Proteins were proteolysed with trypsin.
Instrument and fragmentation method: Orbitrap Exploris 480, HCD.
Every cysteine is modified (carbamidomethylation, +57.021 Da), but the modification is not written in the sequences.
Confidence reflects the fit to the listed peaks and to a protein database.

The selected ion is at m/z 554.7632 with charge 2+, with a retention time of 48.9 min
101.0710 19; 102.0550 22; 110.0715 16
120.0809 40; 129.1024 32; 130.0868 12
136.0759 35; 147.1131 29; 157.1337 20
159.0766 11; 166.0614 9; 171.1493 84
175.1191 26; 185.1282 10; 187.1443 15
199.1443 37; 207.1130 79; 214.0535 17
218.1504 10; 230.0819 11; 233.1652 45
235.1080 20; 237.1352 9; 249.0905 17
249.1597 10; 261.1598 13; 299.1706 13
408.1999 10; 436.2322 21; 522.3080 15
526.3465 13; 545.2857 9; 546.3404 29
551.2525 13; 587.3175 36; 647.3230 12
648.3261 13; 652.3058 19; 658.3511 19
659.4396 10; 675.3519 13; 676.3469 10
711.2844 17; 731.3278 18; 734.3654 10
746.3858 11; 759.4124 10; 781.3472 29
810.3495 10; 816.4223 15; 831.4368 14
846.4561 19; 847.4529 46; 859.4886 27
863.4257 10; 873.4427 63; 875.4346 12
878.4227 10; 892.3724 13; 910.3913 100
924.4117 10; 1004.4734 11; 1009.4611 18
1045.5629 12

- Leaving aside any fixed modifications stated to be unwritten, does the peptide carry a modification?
  Nope.

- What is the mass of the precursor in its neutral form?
  Taking the proton mass 1.00728 off the m/z and then multiplying by 2 gives 1107.512 Da.

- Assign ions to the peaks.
  - 175.1191: y1 +R
- 436.2322: y4 +GGF
- 551.2525: y5 +D
- 652.3058: y6 +T
- 781.3472: y7 +E
- 910.3913: y8 +E
- 1009.4611: y9 +V
- 199.1443: b2 +VV
- 892.3724: y8-H2O
- 171.1493: a2
- 102.0550: immonium E
- 120.0809: immonium F

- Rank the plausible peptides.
  1. VVEETDGGFR | fairly confident
Likely interfering peptide: VHGNPLGAEEIAATRK (3+), giving y1 147.1131, b2 237.1352, b4 408.1999, y5 546.3404, b9 875.4346, y10 1045.5629